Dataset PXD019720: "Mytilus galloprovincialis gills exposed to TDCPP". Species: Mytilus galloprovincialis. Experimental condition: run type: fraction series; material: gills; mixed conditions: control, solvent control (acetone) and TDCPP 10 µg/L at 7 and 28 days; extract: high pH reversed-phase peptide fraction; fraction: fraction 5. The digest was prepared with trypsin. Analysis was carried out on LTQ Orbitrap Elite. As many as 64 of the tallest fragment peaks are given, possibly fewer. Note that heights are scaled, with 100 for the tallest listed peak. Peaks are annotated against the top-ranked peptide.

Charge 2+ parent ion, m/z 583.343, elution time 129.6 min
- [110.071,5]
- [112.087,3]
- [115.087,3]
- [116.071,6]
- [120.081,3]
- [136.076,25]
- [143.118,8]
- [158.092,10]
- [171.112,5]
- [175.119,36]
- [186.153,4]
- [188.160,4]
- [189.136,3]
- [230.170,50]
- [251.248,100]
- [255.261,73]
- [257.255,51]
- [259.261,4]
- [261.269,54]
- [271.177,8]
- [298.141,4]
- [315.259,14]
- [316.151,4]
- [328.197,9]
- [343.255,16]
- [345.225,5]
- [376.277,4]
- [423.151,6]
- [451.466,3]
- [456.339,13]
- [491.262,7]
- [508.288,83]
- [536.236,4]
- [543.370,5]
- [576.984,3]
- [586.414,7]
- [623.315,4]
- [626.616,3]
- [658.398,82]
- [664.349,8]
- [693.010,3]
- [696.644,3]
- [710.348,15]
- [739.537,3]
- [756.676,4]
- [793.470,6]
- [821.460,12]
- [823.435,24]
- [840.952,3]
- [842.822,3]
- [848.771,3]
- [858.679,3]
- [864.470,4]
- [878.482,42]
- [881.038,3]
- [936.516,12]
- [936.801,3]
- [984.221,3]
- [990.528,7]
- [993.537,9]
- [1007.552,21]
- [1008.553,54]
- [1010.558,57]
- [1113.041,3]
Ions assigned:
112.087  R-NH3 immonium
136.076  Y immonium
158.092  y1-NH3
175.119  y1
230.170  cleaved tag
271.177  y2-NH3
298.141  internal LSD-H2O
315.259  a1
316.151  internal LSD
328.197  y3-NH3
343.255  b1
345.225  y3
423.151  internal SDYG
456.339  b2
491.262  y4-NH3
508.288  y4
543.370  b3
623.315  y5
658.398  b4
710.348  y6
793.470  a5
821.460  b5
823.435  y7
878.482  b6
Likeliest peptide: [TMT6plex]-LLSDYGIR
How sure: high, 99%
Mods: a TMT 6/10/11-plex tag on the N-terminus
Theoretical neutral mass: 1164.6706 Da
Share of listed intensity explained: 47%
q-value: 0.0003
Protein: Uncharacterized protein (MGAL_10B059456, A0A8B6EXX5)
Location: 750-757
Organism: Mytilus galloprovincialis
Residues the ladder does not order: none